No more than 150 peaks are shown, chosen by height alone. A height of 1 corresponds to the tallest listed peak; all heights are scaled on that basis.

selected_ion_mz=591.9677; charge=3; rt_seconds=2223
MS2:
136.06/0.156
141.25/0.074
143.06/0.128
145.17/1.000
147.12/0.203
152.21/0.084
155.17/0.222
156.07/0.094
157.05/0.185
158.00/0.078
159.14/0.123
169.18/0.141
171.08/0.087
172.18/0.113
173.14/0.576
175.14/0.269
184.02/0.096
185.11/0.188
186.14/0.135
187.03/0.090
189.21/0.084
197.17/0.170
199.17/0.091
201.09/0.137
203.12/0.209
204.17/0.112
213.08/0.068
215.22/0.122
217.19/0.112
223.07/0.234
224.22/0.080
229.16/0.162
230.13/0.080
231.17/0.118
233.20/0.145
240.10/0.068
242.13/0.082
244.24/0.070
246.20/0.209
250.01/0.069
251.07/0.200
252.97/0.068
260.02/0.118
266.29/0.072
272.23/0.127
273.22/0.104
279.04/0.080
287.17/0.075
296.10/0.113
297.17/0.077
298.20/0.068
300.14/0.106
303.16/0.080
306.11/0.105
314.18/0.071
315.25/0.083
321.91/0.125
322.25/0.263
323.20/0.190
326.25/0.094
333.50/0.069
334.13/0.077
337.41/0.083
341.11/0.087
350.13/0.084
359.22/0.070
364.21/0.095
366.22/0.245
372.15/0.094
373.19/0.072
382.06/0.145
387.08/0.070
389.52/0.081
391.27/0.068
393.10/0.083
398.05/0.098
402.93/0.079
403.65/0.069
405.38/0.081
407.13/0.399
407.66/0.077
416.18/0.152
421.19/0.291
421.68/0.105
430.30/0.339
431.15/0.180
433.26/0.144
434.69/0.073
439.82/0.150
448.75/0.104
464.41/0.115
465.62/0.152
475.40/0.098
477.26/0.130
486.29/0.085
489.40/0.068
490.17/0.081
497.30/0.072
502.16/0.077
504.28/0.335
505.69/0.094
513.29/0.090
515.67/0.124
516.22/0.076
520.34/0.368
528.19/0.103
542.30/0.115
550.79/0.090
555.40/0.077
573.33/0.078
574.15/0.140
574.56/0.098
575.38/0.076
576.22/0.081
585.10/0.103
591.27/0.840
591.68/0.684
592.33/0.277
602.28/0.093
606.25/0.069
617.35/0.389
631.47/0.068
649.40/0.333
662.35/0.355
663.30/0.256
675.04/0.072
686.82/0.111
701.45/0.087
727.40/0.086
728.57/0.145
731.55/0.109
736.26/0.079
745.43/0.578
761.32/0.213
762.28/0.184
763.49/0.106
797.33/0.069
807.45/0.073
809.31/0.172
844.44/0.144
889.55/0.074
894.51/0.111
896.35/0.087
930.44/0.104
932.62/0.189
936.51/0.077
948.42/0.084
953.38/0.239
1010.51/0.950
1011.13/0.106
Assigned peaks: 175.14 y1; 433.26 y3; 617.35 y5; 745.43 y6; 844.44 y7; 550.79 y10^2+; 366.22 b7^2+; 430.30 b8^2+; 930.44 b9; 416.18 y3-17; 213.08 b2-17; 662.35 b13-18^2+; 486.29 b4-18 or y4-18; 504.28 y4 or b4
What it could be:
1) QTHHVAGQAVQLAEER (0.99)
Mods: none
Precursor error: -5.9 ppm
Bonds covered: 8 of 15
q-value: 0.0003
Species: Prymnesium parvum
Measured neutral mass: 1772.881 Da

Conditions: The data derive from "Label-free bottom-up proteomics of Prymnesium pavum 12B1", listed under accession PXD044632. Sampled organism(s): Prymnesium parvum. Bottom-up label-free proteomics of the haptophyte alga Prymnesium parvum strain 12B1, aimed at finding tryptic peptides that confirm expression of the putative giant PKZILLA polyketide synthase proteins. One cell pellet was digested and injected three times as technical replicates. Sample details: strain: 12B1; material: lyophilized cell pellet; extract: tryptic peptides (urea/SDS lysate). Peptides were generated by digestion with trypsin. MS/MS on Orbitrap Fusion, fragmentation by HCD. Expect fragment mass errors of up to 0.5 m/z.